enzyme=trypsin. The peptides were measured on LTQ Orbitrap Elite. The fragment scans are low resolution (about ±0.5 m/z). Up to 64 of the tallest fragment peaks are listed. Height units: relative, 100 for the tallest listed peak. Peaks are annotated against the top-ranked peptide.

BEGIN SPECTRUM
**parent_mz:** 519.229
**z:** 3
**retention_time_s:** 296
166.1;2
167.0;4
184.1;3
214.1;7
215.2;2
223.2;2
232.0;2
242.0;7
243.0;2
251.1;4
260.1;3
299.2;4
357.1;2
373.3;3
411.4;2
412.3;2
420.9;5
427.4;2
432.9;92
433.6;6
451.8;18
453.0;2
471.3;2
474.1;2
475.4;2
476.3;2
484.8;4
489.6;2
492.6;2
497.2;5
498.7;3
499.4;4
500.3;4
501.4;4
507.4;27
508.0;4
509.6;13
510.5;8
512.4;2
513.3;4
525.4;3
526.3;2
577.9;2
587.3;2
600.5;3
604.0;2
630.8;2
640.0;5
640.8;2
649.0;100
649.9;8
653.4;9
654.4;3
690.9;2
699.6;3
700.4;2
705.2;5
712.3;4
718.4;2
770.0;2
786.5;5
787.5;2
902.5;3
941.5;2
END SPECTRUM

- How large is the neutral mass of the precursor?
  1554.665 Da = 3 × (m/z − 1.00728).

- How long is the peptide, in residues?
  Its length is 13 residues.

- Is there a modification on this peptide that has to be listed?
  Yes, it bears carbamidomethylation on C4.

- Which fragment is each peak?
  260.1 (b2), 373.3 (y3), 420.9 (y7 2+), 432.9 (y11 3+), 484.8 (y8 2+), 600.5 (y10 2+), 649.0 (y11 2+), 712.3 (y6)

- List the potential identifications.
  * QMPC[Carbamidomethyl]AQQDSHTPR (very strong)

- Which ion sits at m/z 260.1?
  That's b2 at m/z 260.1, in other words the first 2 residues (QM), charge 1+.